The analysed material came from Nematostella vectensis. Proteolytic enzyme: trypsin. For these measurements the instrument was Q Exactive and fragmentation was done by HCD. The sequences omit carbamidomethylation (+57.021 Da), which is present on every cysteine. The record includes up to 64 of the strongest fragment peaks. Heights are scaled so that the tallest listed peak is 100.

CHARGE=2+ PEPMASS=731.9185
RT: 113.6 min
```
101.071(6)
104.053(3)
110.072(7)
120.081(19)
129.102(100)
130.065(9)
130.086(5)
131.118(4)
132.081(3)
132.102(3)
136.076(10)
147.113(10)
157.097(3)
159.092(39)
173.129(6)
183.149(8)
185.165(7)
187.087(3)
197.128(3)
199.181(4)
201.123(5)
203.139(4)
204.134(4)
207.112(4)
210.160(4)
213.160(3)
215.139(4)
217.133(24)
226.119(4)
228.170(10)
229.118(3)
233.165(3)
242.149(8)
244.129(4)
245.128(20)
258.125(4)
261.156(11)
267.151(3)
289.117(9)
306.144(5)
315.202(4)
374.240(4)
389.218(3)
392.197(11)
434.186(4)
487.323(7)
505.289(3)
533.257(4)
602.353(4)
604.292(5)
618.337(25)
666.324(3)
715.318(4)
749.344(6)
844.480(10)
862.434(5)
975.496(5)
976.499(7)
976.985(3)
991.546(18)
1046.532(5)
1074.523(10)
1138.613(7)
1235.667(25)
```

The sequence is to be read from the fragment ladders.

The neutral mass of the precursor (m/z 731.9185, 2+) is 1461.822 Da.

y ladder, read from the C-terminal end, beginning with water plus a proton (19.018):
y1 147.113: +128.095 = K
y2 261.156: +114.043 = N
y3 374.240: +113.084 = L/I
y4 487.323: +113.083 = L/I
y5 602.353: +115.030 = D
y7 844.480: +242.127 = possibly E + L/I, or K + N (order not shown)
y8 991.546: +147.066 = F
y9 1138.613: +147.067 = F
y10 1235.667: +97.054 = P
The last y ion falls 227.16 short of MH+, which corresponds to possibly K + V (order not shown)

Sequence with mass gaps: {227.16}PFF{242.127}DLLNK. Leu and Ile weigh the same, so both are written L.

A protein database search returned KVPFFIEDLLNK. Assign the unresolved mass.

227.16 = KV (calculated 227.163)
242.127 = IE (calculated 242.127)
Peptide mass: 1461.823 Da (calculated).

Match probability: 99%
Peak assignments: {"y(1)": 147.11, "y(2)": 261.16, "y(3)": 374.24, "y(4)": 487.32, "y(5)": 602.35, "y(7)": 844.48, "y(8)": 991.55, "y(9)": 1138.61, "y(10)": 1235.67, "y(10)^2+": 618.34, "b(2)": 228.17, "y(1)-H2O": 129.10, "y(1)-NH3": 130.09, "y(2)-NH3": 244.13, "b(2)-H2O": 210.16, "internal PFF": 392.20, "imm. F": 120.08}